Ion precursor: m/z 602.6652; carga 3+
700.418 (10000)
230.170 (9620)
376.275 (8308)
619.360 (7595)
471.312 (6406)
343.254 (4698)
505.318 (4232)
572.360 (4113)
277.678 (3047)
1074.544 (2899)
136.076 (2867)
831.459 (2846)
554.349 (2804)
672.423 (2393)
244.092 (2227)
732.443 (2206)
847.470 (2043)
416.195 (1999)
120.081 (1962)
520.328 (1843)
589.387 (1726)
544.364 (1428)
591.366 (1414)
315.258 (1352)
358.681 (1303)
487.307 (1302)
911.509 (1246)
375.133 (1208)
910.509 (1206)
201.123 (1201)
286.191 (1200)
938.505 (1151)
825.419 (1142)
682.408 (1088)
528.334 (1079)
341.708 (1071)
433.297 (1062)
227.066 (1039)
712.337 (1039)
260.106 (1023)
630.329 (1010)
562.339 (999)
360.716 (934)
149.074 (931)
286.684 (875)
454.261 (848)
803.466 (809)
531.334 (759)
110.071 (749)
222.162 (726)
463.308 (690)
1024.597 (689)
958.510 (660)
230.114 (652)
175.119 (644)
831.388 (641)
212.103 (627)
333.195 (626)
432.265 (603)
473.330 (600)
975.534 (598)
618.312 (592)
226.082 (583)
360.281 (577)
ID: [+229.1629]-IQTQMQDLNEK[+229.1629], very high, 99%
Modified residues: a TMT 6/10/11-plex tag on the N-terminus and a TMT 6/10/11-plex tag on K11; Theoretical neutral mass: 1804.9759 Da; Precursor error: -1.2 ppm; Explained intensity: 66%; Bonds covered: 10 of 10; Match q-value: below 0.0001; Residues the ladder does not order: none
Annotation:
m/z 376.275: y1
m/z 505.318: y2
m/z 619.360: y3
m/z 732.443: y4
m/z 847.470: y5
m/z 975.534: y6
m/z 343.254: b1
m/z 471.312: b2
m/z 572.360: b3
m/z 700.418: b4
m/z 831.459: b5
m/z 1074.544: b7
m/z 487.307: y2-H2O
m/z 958.510: y6-NH3
m/z 554.349: b3-H2O
m/z 682.408: b4-H2O
m/z 315.258: a1
m/z 544.364: a3
m/z 672.423: a4
m/z 803.466: a5
m/z 212.103: int. QT-H2O
m/z 230.114: int. QT
m/z 244.092: int. QD
m/z 260.106: int. QM
m/z 375.133: int. MQD
m/z 230.170: cleaved tag

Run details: The specimen is from Drosophila melanogaster. Conditions of this sample: material: embryos; time: 18-24 h after egg laying; extract: anti-HA immunoprecipitation; mixed conditions: BRWD3-HA IP and Oregon-R control IP, 3 replicates each. Digestion protease: trypsin. The measurements used Orbitrap Fusion as the mass spectrometer and HCD for fragmentation.